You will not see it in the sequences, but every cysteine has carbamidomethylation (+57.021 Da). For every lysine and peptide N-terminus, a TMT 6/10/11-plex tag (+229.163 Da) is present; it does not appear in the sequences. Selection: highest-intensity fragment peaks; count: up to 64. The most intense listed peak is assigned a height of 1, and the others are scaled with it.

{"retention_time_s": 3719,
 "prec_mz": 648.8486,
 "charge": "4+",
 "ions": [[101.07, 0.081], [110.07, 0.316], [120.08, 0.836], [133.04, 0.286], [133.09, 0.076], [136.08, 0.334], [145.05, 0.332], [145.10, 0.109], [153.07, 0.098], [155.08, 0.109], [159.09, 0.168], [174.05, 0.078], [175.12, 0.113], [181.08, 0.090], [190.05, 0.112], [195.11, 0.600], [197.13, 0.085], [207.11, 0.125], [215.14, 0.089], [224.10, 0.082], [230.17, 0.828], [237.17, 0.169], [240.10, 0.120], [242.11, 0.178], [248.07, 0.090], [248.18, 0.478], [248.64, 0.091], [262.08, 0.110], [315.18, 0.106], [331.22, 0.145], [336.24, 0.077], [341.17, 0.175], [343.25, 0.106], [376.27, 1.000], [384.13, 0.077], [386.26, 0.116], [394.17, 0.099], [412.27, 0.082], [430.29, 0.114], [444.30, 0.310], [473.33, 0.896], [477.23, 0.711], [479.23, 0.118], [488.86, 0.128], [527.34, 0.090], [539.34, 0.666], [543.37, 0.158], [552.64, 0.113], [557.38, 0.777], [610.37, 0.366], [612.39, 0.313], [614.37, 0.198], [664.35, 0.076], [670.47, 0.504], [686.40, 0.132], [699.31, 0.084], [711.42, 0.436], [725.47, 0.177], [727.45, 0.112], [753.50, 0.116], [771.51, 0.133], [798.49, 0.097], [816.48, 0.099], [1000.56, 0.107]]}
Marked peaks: immonium F (120.08), immonium C(cam) (133.04), immonium Y (136.08), internal PGS-H2O (224.10), cleaved tag (230.17), internal PGS (242.11), b1 (331.22), y1 (376.27), b2 (444.30), y2 (539.34), b3 (557.38), y3 (610.37), b4 (670.47), y4 (711.42), b5-H2O (753.50), b5 (771.51), b7-H2O (1000.56)
Best match: TIIITCSFTPGSCTLTAYK [very strong]
Modified residues: only the fixed ones | Precursor error: -3.5 ppm | Matched intensity: 47% | From protein: Pre-mRNA-processing-splicing factor 8 (Prpf8, Q99PV0) | Precursor neutral mass: 2591.365 Da | Residues whose order the peaks leave open: C6-L15

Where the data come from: Sample organism: Mus musculus. Experimental condition: material: CD4+ T cell blasts; extract: streptavidin affinity purification; mixed: p110δ-AviTag vs control pull-down, unstimulated vs TCR-stimulated. Proteolysis was carried out with trypsin. Instrument: Q Exactive Plus, HCD.